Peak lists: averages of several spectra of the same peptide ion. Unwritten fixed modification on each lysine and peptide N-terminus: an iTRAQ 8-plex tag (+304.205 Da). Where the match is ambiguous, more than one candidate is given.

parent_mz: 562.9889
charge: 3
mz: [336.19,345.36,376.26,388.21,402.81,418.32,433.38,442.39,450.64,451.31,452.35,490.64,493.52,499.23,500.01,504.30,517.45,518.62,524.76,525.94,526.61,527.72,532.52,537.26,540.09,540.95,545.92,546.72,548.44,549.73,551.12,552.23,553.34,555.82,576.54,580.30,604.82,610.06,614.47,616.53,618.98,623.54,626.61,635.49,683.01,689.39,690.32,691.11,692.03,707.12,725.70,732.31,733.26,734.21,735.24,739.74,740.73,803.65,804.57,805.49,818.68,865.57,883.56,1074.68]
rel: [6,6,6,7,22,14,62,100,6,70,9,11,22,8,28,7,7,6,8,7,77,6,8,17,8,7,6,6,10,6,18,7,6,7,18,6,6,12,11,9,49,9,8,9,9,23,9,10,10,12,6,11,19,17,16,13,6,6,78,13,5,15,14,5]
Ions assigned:
- y5++, 442.39
- b5, 804.57
- y1, 451.31
- y1-H2O, 433.38
- b9++, 618.98
- y6++ or b7-H2O++, 500.01
- b4, 689.39
- b5++, 402.81
- b3, 576.54
- b8++, 537.26
- b1, 418.32
- y5, 883.56
- b5 isotope, 805.49
- b9-H2O++, 610.06
- y2, 614.47
- a3, 548.44
- b4 isotope, 690.32
- y1 isotope, 452.35
- y9++, 635.49
Top hit: LSAIDPDGYK (high)
Formula: C62[13C]14H123N17[15N]2O23
Calculated monoisotopic mass: 1685.9450 Da
Matched intensity: 55%

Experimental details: Sampled organism(s): Arabidopsis thaliana. MS/MS fragmentation: CID. Fragment m/z values are accurate only to about 0.5.